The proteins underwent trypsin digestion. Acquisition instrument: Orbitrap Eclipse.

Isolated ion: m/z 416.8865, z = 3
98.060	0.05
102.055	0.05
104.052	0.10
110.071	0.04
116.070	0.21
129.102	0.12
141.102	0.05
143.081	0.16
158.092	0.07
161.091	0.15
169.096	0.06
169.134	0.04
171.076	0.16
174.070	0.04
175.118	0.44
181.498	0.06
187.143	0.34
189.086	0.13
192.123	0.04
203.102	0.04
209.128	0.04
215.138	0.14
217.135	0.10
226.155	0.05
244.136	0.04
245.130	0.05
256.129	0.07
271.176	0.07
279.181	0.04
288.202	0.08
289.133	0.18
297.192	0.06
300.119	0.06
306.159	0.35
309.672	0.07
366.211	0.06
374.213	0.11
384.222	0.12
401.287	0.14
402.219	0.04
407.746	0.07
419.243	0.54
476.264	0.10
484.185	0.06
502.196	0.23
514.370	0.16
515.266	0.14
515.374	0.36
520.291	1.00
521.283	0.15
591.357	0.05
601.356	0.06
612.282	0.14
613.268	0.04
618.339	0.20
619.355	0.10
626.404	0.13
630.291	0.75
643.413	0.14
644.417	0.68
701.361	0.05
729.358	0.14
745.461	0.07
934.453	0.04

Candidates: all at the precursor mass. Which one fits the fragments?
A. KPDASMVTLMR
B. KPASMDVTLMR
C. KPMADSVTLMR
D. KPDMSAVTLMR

It's B: KPASMDVTLMR. A count of matched b and y ions gives 8 for A, 11 for B, 8 for C and 8 for D.

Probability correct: 99%
Identified fragments: 104.052 M immonium, 141.102 int. PA-CO, 158.092 y1-NH3, 169.096 int. PA, 175.118 y1, 187.143 int. TL-CO, 209.128 b2-NH3, 215.138 int. TL, 217.135 int. LM-CO, 226.155 b2, 245.130 int. LM, 256.129 int. PAS, 279.181 b3-H2O, 289.133 y2-NH3, 297.192 b3, 306.159 y2, 366.211 b4-H2O, 384.222 b4, 402.219 y3-NH3, 419.243 y3, 502.196 int. PASMD, 515.266 b5, 520.291 y4, 612.282 b6-H2O, 613.268 b6-NH3, 619.355 y5, 630.291 b6, 701.361 a7, 729.358 b7, 934.453 y8-H2O